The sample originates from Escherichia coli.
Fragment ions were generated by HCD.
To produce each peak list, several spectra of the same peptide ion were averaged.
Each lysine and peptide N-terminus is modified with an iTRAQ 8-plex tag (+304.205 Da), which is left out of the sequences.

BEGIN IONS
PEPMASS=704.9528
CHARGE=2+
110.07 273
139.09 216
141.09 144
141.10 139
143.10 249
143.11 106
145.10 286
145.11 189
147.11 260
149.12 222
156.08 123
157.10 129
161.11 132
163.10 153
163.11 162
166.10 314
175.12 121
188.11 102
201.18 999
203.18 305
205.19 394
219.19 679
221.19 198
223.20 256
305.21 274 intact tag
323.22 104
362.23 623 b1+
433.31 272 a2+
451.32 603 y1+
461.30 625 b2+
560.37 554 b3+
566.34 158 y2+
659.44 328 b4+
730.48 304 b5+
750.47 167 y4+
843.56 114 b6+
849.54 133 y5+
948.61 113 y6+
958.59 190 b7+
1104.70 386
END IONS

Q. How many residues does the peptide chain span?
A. 8 residues in total.

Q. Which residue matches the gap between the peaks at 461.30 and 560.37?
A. It works out to 99.07, which fits valine (V) (residue mass 99.07).

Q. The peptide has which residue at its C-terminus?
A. Lysine, K.

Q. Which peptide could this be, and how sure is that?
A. GVVVAIDK (confidence 99%)

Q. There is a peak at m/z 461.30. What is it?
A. The peak at m/z 461.30 is the ion b2+, which here means the first 2 residues (GV), charge 1+.

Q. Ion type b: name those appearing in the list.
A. b1, b2, b3, b4, b5, b6 and b7.